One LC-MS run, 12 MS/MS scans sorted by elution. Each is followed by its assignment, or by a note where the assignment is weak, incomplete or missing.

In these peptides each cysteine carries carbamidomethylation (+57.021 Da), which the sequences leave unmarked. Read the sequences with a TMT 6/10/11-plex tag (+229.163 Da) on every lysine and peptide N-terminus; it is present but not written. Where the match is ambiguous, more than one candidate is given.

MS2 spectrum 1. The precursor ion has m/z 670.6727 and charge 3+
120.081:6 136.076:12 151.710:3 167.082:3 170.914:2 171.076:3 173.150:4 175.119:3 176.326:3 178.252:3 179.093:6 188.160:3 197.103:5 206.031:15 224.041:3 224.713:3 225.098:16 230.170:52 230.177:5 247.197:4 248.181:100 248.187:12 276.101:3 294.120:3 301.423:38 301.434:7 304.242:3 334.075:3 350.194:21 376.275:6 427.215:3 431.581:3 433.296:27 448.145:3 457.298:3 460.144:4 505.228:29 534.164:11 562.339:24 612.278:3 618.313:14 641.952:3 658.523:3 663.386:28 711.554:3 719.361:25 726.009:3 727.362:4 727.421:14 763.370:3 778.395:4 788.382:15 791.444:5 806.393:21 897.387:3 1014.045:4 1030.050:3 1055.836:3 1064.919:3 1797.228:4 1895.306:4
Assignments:
- 230.170: whole tag
- 376.275: y1
- 433.296: y2
- 505.228: b2
- 562.339: y3
- 618.313: b3
- 663.386: y4
- 719.361: b4
- 778.395: a5
- 788.382: b5-H2O
- 791.444: y5
- 806.393: b5
ID: CDLTSHSSTQTEGK selected as M+1
Chance of being right: 99%
Share of listed intensity explained: 40%; Organism: Mus musculus

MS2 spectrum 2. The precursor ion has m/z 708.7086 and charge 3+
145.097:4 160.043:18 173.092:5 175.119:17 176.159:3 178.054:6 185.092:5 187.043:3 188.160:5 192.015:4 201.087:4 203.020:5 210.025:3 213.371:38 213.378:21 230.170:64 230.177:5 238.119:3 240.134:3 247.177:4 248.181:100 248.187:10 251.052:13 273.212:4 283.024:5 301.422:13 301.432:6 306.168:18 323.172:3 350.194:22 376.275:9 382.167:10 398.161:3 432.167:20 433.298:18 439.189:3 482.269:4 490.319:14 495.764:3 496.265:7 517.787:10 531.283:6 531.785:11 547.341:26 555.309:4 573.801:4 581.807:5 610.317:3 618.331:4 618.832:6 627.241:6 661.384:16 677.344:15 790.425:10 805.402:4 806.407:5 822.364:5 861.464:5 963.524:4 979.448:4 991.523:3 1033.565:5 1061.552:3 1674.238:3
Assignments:
- 230.170: whole tag
- 376.275: y1
- 433.298: y2
- 490.319: y3
- 495.764: b7^2+
- 531.283: b8^2+
- 547.341: y4
- 555.309: b3-NH3
- 581.807: b9^2+
- 661.384: y5
- 790.425: y6
- 805.402: b5-NH3
- 861.464: y7
- 1033.565: a8
- 1061.552: b8
ID: GREYSPAATTAENGGGK
Chance of being right: 99%
Share of listed intensity explained: 28%; Organism: Mus musculus

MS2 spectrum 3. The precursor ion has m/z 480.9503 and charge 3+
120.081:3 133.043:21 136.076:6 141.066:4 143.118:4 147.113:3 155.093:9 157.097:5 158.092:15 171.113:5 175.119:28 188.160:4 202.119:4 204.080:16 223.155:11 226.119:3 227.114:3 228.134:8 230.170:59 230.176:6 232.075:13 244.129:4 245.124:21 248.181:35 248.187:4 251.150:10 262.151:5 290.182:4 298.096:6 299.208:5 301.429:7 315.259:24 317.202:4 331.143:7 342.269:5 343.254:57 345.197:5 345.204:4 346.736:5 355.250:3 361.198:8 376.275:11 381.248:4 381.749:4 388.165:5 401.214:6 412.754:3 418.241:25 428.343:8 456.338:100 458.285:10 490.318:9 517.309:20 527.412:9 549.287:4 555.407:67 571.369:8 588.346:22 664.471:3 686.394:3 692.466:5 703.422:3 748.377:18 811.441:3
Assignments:
- 133.043: immonium C(cam)
- 143.118: int(AV-CO)
- 157.097: int(VG)
- 158.092: y1-NH3
- 171.113: int(AV)
- 175.119: y1
- 204.080: int(CA-CO)
- 226.119: int(GVS-H2O)
- 228.134: int(AVG)
- 230.170: whole tag
- 232.075: int(CA)
- 244.129: int(GVS)
- 245.124: y2-NH3
- 262.151: y2
- 298.096: int(HC)
- 315.259: a1
- 331.143: int(CAV)
- 343.254: b1
- 346.736: b4^2+
- 388.165: int(CAVG)
- 401.214: y4-NH3
- 418.241: y4
- 428.343: a2
- 456.338: b2
- 517.309: y5
- 527.412: a3
- 555.407: b3
- 588.346: y6
- 664.471: a4
- 692.466: b4
- 748.377: y7
ID: ILVHCAVGVSR selected as M+1
Chance of being right: 99%
Share of listed intensity explained: 74%; Organism: Mus musculus

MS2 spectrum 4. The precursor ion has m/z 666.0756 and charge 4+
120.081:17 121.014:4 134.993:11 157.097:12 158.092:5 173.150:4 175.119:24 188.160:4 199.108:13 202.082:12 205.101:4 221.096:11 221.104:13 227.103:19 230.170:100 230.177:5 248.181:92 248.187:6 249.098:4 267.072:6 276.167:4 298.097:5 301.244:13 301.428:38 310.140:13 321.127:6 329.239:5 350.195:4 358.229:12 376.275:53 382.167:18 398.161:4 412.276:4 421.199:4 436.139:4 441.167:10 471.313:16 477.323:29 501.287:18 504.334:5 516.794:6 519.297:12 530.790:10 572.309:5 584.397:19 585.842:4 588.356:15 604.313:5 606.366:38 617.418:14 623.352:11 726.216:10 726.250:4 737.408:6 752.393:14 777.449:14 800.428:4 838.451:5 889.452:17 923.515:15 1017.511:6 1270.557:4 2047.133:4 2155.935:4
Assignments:
- 230.170: whole tag
- 358.229: b1
- 376.275: y1
- 471.313: b2
- 477.323: y2
- 530.790: b7^2+
- 584.397: b3
- 588.356: y3-H2O
- 604.313: b8^2+
- 606.366: y3
- 737.408: y4
- 838.451: y5
- 923.515: b6
ID: QILHSDHM(+15.99)EMEPETMETK selected as M+1
Chance of being right: 85%
Other contenders: QILHSDHMEM(+15.99)EPETMETK selected as M+1 [10%]
The fragments leave the site open.
Share of listed intensity explained: 37%; Organism: Mus musculus

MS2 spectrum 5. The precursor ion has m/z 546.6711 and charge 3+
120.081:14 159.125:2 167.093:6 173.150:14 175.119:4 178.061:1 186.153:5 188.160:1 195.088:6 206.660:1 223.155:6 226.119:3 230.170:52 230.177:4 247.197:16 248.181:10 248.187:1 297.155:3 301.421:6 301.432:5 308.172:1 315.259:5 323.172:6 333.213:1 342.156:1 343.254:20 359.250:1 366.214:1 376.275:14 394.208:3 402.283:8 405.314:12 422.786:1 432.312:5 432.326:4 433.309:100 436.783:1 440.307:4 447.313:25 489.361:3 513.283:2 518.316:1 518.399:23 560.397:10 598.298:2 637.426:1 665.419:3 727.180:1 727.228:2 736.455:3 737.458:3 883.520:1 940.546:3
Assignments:
- 120.081: immonium F
- 230.170: whole tag
- 297.155: int(PQA)
- 308.172: int(GHI)
- 315.259: a1
- 323.172: int(PPQ)
- 342.156: int(FGH)
- 343.254: b1
- 359.250: y1-NH3
- 376.275: y1
- 394.208: int(PPQA)
- 440.307: b2
- 447.313: y2
- 560.397: y3
- 598.298: int(PPQAFG)
- 637.426: a4
- 665.419: b4
- 736.455: b5
- 737.458: b5 isotope
- 883.520: b6
- 940.546: b7
ID: LPPQAFGHIAK selected as M+1
Chance of being right: 99%
Share of listed intensity explained: 41%; Organism: Mus musculus

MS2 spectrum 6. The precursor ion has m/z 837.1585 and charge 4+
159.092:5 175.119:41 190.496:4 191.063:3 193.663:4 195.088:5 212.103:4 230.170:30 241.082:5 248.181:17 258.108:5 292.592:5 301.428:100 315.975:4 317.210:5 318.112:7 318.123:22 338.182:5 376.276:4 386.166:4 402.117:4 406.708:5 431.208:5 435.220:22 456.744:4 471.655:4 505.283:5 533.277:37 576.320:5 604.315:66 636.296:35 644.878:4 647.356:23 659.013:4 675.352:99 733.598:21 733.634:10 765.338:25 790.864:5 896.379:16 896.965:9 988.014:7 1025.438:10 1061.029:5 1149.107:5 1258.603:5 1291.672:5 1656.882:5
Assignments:
- 175.119: y1
- 195.088: int(HG)
- 230.170: whole tag
- 258.108: int(QE)
- 318.112: int(MEG)
- 318.123: y2-NH3
- 386.166: int(QEQ)
- 406.708: b6^2+
- 431.208: y3-NH3
- 435.220: b7^2+
- 505.283: a3
- 533.277: b3
- 576.320: a4
- 604.315: b4
- 636.296: y5
- 647.356: a5
- 675.352: b5
- 765.338: y6
- 896.379: y7
- 988.014: b18-NH3^2+
ID: SSEAAHGATLPTRGPELSAQEQMEGMLCR selected as M+2
Chance of being right: 80%
Other contenders: SSEAAHGATLPTRGPELSAQEQ(+0.98)MEGMLCR selected as M+1 [10%]
The extra dalton could be deamidation or an isotope peak.
Organism: Mus musculus

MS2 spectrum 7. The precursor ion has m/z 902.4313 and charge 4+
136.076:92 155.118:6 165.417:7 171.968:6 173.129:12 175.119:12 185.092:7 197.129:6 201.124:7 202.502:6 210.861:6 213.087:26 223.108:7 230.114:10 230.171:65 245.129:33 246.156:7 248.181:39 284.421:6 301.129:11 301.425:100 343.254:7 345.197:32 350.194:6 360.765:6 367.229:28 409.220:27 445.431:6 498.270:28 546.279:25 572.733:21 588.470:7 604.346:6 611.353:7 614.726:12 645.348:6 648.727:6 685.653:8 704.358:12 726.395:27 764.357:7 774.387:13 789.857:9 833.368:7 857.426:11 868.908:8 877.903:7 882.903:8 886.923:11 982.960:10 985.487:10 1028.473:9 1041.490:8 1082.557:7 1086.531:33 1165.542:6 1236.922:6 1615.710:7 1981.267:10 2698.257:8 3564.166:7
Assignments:
- 136.076: immonium Y
- 175.119: y1
- 230.171: whole tag
- 246.156: y2
- 345.197: b1
- 409.220: y3
- 546.279: y4
- 645.348: y5
- 774.387: y6
- 789.857: b13^2+
- 833.368: b14^2+
- 857.426: y7-CH4SO
- 882.903: b15^2+
- 982.960: b17^2+
- 985.487: y8-CH4SO
- 1086.531: y9-CH4SO
ID: DWGSSSGSQGREDSVLSYETVTQM(+15.99)EVHYAR
Chance of being right: 90%
Share of listed intensity explained: 39%; Organism: Mus musculus

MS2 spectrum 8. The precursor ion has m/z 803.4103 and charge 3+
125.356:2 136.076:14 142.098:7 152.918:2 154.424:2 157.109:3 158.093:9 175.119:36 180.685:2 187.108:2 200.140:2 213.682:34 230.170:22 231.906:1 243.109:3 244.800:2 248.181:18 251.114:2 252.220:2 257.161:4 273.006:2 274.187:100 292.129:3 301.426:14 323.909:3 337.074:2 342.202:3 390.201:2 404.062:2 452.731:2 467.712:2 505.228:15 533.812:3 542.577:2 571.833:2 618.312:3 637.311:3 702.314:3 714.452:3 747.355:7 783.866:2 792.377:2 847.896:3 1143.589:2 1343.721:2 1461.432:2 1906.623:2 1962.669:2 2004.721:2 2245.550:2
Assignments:
- 136.076: immonium Y
- 157.109: y1-H2O
- 158.093: y1-NH3
- 175.119: y1
- 230.170: whole tag
- 243.109: int(QN)
- 257.161: y2-NH3
- 274.187: y2
- 342.202: int(Q(+0.98)VL)
- 390.201: b1
- 505.228: b2
- 618.312: b3
- 637.311: b8^2+
- 714.452: y6
- 747.355: b4
ID: CDLERQNQEYQ(+0.98)VLLDVR
Chance of being right: 25%
Other contenders: CDLERQ(+0.98)NQEYQVLLDVR [20%]; CDLERQN(+0.98)QEYQVLLDVR [20%]; CDLERQNQ(+0.98)EYQVLLDVR [20%]
The fragments leave the site open.

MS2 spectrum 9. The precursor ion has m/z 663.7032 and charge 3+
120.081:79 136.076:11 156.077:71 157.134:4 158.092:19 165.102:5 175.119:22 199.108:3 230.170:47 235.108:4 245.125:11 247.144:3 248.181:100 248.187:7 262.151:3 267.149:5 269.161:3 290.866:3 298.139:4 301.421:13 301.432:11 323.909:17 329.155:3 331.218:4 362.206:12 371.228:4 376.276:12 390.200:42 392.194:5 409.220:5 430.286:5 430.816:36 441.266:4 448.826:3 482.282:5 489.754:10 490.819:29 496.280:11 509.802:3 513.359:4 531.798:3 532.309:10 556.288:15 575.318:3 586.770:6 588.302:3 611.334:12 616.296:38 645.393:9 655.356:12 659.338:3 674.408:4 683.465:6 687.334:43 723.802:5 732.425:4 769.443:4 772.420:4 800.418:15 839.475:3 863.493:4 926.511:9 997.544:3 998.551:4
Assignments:
- 120.081: immonium F
- 136.076: immonium Y
- 158.092: y1-NH3
- 175.119: y1
- 230.170: whole tag
- 245.125: y2-NH3
- 262.151: y2
- 371.228: int(SALV)
- 392.194: y3-NH3
- 409.220: y3
- 496.280: b6^2+
- 531.798: b7^2+
- 532.309: b2-NH3
- 556.288: y4
- 575.318: b8^2+
- 645.393: b3-NH3
- 655.356: y5
- 732.425: b4-NH3
- 839.475: y7
- 863.493: b5
- 926.511: y8
- 997.544: y9
- 998.551: y9 isotope
ID: RYLSNQASALVFFSR selected as M+1
Chance of being right: 99%
Share of listed intensity explained: 34%; Organism: Mus musculus

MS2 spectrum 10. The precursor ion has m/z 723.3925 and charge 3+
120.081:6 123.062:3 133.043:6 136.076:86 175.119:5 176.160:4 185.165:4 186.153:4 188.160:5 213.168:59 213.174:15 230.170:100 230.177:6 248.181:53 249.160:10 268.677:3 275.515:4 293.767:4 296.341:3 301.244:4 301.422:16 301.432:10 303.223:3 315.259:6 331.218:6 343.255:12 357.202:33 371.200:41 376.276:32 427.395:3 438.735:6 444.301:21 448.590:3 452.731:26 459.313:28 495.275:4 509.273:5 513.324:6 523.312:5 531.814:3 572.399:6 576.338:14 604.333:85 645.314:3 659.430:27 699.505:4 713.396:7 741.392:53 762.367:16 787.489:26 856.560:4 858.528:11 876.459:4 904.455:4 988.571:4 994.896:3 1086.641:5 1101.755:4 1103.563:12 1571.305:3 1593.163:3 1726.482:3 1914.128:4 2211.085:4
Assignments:
- 133.043: immonium C(cam)
- 136.076: immonium Y
- 230.170: whole tag
- 303.223: a1
- 331.218: b1
- 371.200: b4^2+
- 376.276: y1
- 444.301: b2
- 452.731: b5^2+
- 459.313: y2-CH4SO
- 509.273: b6^2+
- 523.312: y2
- 572.399: y3-CH4SO
- 576.338: a3
- 604.333: b3
- 659.430: y4-CH4SO
- 713.396: a4
- 741.392: b4
- 787.489: y6-CH4SO
- 858.528: y7-CH4SO
- 876.459: a5
- 904.455: b5
- 1086.641: y9-CH4SO
ID: TICHYIVEAGASLM(+15.99)K selected as M+1
Chance of being right: 99%
Share of listed intensity explained: 63%; Organism: Mus musculus

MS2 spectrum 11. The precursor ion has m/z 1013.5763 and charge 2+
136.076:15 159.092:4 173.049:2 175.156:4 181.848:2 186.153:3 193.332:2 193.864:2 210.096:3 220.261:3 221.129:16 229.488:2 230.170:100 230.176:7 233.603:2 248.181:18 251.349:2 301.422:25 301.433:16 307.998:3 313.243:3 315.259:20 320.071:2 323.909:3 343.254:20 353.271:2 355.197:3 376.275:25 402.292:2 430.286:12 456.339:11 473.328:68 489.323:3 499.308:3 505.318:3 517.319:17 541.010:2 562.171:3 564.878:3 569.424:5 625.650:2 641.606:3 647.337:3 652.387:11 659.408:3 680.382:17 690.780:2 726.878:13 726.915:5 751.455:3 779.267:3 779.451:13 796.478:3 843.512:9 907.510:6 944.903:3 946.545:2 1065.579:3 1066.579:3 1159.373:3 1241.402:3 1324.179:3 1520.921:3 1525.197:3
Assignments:
- 136.076: immonium Y
- 159.092: immonium W
- 230.170: whole tag
- 315.259: a1
- 343.254: b1
- 376.275: y1
- 402.292: a2
- 430.286: b2
- 473.328: y2
- 489.323: a3
- 499.308: b3-H2O
- 517.319: b3
- 652.387: a4
- 659.408: y3
- 680.382: b4
- 751.455: a5
- 779.451: b5
- 907.510: b6
- 1065.579: b8
- 1066.579: b8 isotope
ID: ISSYVQTGISTWPK selected as M+1
Chance of being right: 99%
Share of listed intensity explained: 62%; Organism: Mus musculus

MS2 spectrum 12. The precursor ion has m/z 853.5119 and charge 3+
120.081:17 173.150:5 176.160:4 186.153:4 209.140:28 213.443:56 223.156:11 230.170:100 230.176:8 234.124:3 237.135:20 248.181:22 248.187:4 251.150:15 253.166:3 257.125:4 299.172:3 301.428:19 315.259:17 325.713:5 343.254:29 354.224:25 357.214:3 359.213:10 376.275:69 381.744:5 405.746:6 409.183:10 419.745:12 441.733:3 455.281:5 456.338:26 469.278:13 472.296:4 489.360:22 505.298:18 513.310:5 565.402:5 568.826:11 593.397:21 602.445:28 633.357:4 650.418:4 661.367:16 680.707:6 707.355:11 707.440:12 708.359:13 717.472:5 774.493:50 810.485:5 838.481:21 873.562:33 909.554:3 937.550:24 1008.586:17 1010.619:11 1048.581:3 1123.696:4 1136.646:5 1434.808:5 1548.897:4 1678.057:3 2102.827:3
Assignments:
- 209.140: int(HV-CO)
- 223.156: int(LH-CO)
- 230.170: whole tag
- 237.135: int(HV)
- 251.150: int(LH)
- 257.125: int(QQ)
- 299.172: int(VAQ)
- 315.259: a1
- 325.713: b4^2+
- 343.254: b1
- 354.224: b5^2+
- 376.275: y1
- 409.183: int(HVGD)
- 419.745: b6^2+
- 456.338: b2
- 469.278: b7^2+
- 489.360: y2
- 565.402: a3
- 568.826: b9^2+
- 593.397: b3
- 602.445: y3
- 650.418: b4
- 661.367: b11^2+
- 707.440: b5
- 717.472: y4
- 774.493: y5
- 810.485: a6
- 838.481: b6
- 873.562: y6
- 909.554: a7
- 937.550: b7
- 1008.586: b8
- 1010.619: y7
- 1123.696: y8
- 1136.646: b9
- 1434.808: b12
ID: ILHGGMVAQQGLLHVGDIIK selected as M+1
Chance of being right: 99%
Share of listed intensity explained: 73%; Organism: Mus musculus

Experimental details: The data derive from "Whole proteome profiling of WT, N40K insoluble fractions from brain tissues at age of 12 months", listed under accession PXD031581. The sample comes from Mus musculus. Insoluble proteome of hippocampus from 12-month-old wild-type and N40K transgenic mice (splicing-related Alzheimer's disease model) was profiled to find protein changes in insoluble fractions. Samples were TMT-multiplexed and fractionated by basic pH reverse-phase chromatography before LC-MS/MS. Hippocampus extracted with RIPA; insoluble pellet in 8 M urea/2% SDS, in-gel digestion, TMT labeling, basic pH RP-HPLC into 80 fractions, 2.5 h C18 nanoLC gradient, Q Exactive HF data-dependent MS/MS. The protein sample was treated with trypsin for digestion. Fragmentation by HCD; spectra measured on Q Exactive HF.